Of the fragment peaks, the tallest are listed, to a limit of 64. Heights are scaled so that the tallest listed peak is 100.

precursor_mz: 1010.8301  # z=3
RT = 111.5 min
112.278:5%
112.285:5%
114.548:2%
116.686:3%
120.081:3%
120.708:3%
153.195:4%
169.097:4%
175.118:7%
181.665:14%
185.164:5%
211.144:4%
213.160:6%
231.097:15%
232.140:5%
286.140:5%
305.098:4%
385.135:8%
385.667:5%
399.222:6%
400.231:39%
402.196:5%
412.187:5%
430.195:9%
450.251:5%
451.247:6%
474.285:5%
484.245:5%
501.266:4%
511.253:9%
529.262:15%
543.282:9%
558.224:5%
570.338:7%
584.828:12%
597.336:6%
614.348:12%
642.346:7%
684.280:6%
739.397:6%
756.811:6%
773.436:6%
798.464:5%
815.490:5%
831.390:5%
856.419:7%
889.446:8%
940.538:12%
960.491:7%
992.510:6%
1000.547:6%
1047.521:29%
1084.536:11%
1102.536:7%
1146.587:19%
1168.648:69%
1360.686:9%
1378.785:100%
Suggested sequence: EQVM(ox)LKEEVGPDDIADVVSAW(diox)TGIPAGR (low, 40%); alternatively something unlisted (low, 60%)
Neutral mass: 3029.468 Da
Assigned peaks: 175.118 (y1) | 232.140 (y2) | 286.140 (internal EVG) | 385.135 (internal GPDD) | 399.222 (internal IADV) | 400.231 (y4) | 570.338 (y6) | 856.419 (b7-H2O) | 889.446 (y8) | 960.491 (y9) | 1047.521 (y10) | 1084.536 (b9-H2O) | 1102.536 (b9) | 1146.587 (y11) | 1360.686 (y13)

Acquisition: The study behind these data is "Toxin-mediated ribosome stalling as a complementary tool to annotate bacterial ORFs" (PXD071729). Taxon: Mycobacterium tuberculosis H37Rv. The protease used was trypsin. Data acquired on Orbitrap Eclipse.